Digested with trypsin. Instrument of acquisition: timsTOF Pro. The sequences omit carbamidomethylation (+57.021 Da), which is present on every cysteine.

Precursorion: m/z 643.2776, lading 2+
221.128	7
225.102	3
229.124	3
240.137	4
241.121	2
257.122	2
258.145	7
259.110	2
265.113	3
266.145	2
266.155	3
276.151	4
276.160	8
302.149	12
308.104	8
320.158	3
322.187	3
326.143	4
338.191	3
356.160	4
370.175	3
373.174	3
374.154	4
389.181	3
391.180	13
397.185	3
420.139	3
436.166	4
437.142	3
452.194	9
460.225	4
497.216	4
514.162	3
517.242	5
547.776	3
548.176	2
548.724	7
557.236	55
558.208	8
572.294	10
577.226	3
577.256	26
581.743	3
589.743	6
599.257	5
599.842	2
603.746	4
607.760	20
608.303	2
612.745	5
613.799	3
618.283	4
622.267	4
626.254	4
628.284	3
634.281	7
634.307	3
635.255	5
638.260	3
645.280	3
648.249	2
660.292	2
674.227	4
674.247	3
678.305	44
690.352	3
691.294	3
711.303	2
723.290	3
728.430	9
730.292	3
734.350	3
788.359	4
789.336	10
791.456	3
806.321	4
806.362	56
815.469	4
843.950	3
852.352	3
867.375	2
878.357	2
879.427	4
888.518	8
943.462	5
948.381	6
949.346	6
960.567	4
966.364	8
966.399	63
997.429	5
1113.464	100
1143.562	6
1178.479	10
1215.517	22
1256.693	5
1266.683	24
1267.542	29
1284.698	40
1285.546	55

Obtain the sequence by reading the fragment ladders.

Neutral precursor mass: 1284.541 Da, from m/z 643.2776 at charge 2+.

Reading the y ions from the C-terminus, with water plus a proton (19.018) as the start:
y2 276.151: +257.133 = a gap (could be A + W, or E + K, or R + T, in either order)
y3 391.180: +115.029 = D
y4 577.256: +186.076 = W
y5 678.305: +101.049 = T
y6 806.362: +128.057 = Q
y7 966.399: +160.037 = C(+57.02)
y8 1113.464: +147.065 = F
Spacing between the final y ion and MH+: 172.08 = a gap (could be A + T, in either order)

Reading, N- to C-terminus: [172.08 Da]FCQTWD[257.133 Da] (unresolved stretches are given as masses).

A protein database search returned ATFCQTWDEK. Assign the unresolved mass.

- AT: calculated 172.085, observed 172.08
- EK: calculated 257.138, observed 257.133
Total: 1284.544 Da calculated, 1284.541 Da from the precursor.

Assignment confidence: 99%
Interpreted peaks: 1113.464 y8, 966.399 y7, 806.362 y6, 1285.546 precursor, 557.236 y8++, 678.305 y5, 577.256 y4, 607.760 y9++, 391.180 y3, 302.149 b3-H2O, 789.336 y6-NH3, 308.104 internal FC, 258.145 y2-H2O, 634.281 precursor-H2O++, 548.724 y8-NH3++, 948.381 y7-H2O, 599.257 y9-NH3++, 788.359 y6-H2O, 276.151 y2, 374.154 y3-NH3, 373.174 y3-H2O, 691.294 b6-H2O, 320.158 b3, 660.292 y5-H2O, 878.357 b7-NH3